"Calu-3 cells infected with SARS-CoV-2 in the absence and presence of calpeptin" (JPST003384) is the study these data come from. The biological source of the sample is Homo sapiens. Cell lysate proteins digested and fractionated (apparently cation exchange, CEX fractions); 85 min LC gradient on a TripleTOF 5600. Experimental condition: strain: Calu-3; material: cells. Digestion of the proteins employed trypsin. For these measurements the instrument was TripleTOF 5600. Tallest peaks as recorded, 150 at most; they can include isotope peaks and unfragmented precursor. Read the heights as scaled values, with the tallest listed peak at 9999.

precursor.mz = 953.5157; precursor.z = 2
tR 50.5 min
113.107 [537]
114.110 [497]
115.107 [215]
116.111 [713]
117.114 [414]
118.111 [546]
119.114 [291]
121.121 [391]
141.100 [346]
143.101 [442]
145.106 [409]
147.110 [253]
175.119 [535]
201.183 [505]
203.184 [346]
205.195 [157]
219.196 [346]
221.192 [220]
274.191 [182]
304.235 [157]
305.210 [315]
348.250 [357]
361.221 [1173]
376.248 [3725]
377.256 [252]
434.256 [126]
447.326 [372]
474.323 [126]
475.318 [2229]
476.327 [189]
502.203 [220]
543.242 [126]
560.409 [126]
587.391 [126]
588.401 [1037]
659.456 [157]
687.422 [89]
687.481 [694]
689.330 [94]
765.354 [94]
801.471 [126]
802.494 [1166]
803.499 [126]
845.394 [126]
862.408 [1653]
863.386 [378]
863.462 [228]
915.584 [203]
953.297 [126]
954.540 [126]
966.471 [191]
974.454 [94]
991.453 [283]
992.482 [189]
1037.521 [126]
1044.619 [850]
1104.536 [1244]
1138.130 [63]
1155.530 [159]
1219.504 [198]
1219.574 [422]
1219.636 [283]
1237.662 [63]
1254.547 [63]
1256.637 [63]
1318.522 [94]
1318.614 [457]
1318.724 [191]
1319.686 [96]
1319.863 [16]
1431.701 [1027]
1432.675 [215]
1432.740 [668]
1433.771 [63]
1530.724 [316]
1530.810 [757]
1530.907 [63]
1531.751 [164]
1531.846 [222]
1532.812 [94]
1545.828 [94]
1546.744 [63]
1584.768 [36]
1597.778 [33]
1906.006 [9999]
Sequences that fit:
1. [iTRAQ8plex]-AVLVDLEPGTMDSVR, firm
Modifications: an iTRAQ 8-plex tag on the N-terminus
Molecular formula: C75[13C]7H140N21[15N]O27S
Theoretical neutral mass: 1905.0184 Da
Precursor error: -0.8 ppm
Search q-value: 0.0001
Precursor neutral mass: 1905.017 Da
Residues whose order the peaks leave open: G9-D12
Assignments: 175.119: y1, 274.191: y2, 361.221: y3, 765.354: y7, 862.408: y8, 991.453: y9, 1104.536: y10, 1219.574: y11, 1318.614: y12, 1431.701: y13, 1530.810: y14, 376.248: b1, 475.318: b2, 588.401: b3, 687.481: b4, 802.494: b5, 915.584: b6, 1044.619: b7, 1545.828: b12, 845.394: y8-NH3, 348.250: a1, 447.326: a2, 560.409: a3, 305.210: cleaved tag, 113.107: reporter ion, 114.110: reporter ion, 115.107: reporter ion, 116.111: reporter ion, 117.114: reporter ion, 118.111: reporter ion, 119.114: reporter ion, 121.121: reporter ion, 803.499: b5 M+1